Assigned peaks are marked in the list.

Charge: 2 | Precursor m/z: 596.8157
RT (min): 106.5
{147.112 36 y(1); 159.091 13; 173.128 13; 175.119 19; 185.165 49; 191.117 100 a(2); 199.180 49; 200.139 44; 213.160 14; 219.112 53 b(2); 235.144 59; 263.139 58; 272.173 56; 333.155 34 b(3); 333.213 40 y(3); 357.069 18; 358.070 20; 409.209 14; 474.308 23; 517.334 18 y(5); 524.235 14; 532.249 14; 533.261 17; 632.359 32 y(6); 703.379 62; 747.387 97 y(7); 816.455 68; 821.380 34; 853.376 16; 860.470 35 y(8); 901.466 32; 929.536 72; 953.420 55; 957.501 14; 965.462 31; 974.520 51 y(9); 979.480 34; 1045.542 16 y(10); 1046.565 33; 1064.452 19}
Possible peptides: {"FANLDDLASVK": "very strong"}
Modified residues: none
Theoretical neutral mass: 1191.6136 Da
Mass error: +2.8 ppm
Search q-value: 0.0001

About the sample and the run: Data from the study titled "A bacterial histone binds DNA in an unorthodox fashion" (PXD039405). The sample: organism: Bdellovibrio bacteriovorus; material: cells; extract: whole cell extract; method: Q Exactive, HCD, 120 min gradient. The proteins were cleaved with trypsin. Fragmentation used: HCD.